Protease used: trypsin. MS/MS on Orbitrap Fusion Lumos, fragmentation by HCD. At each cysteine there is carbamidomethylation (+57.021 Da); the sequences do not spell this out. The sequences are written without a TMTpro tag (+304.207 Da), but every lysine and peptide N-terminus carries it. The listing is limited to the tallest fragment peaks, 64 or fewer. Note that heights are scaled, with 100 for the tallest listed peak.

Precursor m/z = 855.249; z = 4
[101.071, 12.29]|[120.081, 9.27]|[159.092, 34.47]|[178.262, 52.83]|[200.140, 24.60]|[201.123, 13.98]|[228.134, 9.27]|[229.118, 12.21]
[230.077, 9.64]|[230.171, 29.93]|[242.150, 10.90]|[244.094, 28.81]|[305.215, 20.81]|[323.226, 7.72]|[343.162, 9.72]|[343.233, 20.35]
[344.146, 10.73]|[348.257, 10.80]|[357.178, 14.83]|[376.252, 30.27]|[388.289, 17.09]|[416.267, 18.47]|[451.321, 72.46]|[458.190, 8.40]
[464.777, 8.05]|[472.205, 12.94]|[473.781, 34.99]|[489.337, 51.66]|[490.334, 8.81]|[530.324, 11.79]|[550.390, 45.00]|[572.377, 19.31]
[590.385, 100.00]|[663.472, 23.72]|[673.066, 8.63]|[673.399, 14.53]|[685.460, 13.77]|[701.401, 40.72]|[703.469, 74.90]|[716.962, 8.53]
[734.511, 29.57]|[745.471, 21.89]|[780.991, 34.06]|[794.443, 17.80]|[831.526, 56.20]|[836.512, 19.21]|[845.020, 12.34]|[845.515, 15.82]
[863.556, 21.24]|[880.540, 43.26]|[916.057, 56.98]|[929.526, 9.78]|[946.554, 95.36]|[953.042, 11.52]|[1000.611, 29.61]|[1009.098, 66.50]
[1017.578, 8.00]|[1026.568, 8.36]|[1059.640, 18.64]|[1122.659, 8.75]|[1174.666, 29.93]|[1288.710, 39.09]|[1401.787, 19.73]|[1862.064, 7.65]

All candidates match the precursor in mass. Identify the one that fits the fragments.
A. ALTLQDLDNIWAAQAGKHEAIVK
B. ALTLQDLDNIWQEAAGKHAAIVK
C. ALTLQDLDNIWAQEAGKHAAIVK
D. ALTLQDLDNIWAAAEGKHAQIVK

The peptide is ALTLQDLDNIWAAQAGKHEAIVK (A). Matched b and y ion counts: 25 for A, 18 for B, 19 for C and 19 for D.

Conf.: 99%
Fragment ions:
101.07 → imm(Q)
159.09 → imm(W)
200.14 → int NI-CO
201.12 → int DL-CO
228.13 → int NI
229.12 → int DL
230.08 → int DN
242.15 → int LQ
244.09 → int QD
305.22 → whole tag
343.16 → int LDN
344.15 → int DLD
348.26 → a1
357.18 → int LQD
376.25 → b1
451.32 → y1
458.19 → int DLDN
472.21 → int QDLD
489.34 → b2
490.33 → int GK
550.39 → y2
572.38 → b3-H2O
590.39 → b3
663.47 → y3
673.07 → y13+++
673.40 → y13+++ 13C
685.46 → b4-H2O
703.47 → b4
716.96 → y7++
734.51 → y4
745.47 → y8++
780.99 → y9++
831.53 → b5
836.51 → y10-NH3++
845.02 → y10++
845.52 → y10++ 13C
863.56 → y5
880.54 → y11++
916.06 → y12++
929.53 → b6-NH3
946.55 → b6
1000.61 → y6
1009.10 → y13++
1059.64 → b7
1122.66 → y15++
1174.67 → b8
1288.71 → b9
1401.79 → b10